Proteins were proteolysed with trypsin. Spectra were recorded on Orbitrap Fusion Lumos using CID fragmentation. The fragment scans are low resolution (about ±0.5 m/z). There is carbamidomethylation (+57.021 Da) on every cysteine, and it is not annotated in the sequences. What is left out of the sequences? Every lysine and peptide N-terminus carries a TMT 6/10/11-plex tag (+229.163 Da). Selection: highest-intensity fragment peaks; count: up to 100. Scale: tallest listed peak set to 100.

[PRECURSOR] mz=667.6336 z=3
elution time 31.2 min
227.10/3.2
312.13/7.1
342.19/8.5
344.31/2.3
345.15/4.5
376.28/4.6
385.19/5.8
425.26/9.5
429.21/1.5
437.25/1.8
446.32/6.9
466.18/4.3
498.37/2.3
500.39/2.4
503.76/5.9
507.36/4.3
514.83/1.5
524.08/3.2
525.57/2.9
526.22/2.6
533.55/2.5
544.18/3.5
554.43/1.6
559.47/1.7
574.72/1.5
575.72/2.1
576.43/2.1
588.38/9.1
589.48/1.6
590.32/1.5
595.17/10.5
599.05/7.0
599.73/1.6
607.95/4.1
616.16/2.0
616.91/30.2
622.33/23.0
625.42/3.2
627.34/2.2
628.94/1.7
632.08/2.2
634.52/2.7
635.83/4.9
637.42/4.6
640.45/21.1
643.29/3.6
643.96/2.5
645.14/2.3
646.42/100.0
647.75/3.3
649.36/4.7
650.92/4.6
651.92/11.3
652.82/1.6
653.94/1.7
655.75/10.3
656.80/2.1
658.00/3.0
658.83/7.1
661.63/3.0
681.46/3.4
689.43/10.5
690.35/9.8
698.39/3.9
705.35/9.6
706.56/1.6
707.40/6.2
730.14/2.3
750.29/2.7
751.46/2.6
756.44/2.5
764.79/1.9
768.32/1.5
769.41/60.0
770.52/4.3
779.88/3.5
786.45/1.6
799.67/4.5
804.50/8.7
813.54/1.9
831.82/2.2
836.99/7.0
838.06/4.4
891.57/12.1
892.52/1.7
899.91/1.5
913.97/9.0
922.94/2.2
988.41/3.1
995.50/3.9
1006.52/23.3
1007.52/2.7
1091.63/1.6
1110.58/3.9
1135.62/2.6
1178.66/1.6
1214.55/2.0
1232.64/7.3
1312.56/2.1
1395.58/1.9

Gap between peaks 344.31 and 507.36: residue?
A gap of 163.05 fits tyrosine (Y), residue mass 163.06.

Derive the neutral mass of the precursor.
Applying (m/z − 1.00728) × 3 yields 1999.879 Da.

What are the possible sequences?
NYDM(+15.99)PEDSDTYLHR (confident)

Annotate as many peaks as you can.
344.31	b1
425.26	y3
446.32	y7(2+)
503.76	y8(2+)
507.36	b2
588.38	y4
589.48	y4+i
616.91	y10(2+)
622.33	b3
689.43	y5
707.40	b10(2+)
769.41	b4
770.52	b4+i
779.88	b11-H2O(2+)
804.50	y6
891.57	y7
892.52	y7+i
913.97	b13(2+)
995.50	b6
1006.52	y8
1007.52	y8+i
1110.58	b7
1135.62	y9
1232.64	y10
1312.56	b9

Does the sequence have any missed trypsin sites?
Missed sites: 0.

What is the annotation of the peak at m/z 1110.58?
m/z 1110.58 represents b7, namely the first 7 residues (NYDMPED), charge 1+.

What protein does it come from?
ATP-dependent RNA helicase DDX39A (DDX39A, O00148), residues 360 to 373 (shared; other genes: 1).

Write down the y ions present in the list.
y3, y4, y5, y6, y7, y8, y9 and y10.